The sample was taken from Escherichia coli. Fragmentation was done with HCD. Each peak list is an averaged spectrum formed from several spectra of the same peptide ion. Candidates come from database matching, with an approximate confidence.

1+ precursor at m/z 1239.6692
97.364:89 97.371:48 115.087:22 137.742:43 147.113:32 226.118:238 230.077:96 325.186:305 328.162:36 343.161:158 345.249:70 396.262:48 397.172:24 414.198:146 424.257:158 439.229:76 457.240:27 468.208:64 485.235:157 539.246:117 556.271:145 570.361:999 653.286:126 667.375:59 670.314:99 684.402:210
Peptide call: DNLAAANPQVVK - 99%
Molecular formula: C53H90N16O18 | Monoisotopic mass: 1238.6619 Da | Bond coverage: 8 of 11 | Residues whose order the peaks leave open: D1-N2, P8-Q9
Marked peaks: 147.113 (y1), 345.249 (y3), 570.361 (y5), 684.402 (y6), 230.077 (b2), 343.161 (b3), 414.198 (b4), 485.235 (b5), 556.271 (b6), 670.314 (b7), 667.375 (y6-NH3), 539.246 (b6-NH3), 653.286 (b7-NH3), 457.240 (a5), 226.118 (internal PQ), 325.186 (internal PQV), 328.162 (internal AAAN), 424.257 (internal PQVV), 439.229 (internal NPQV)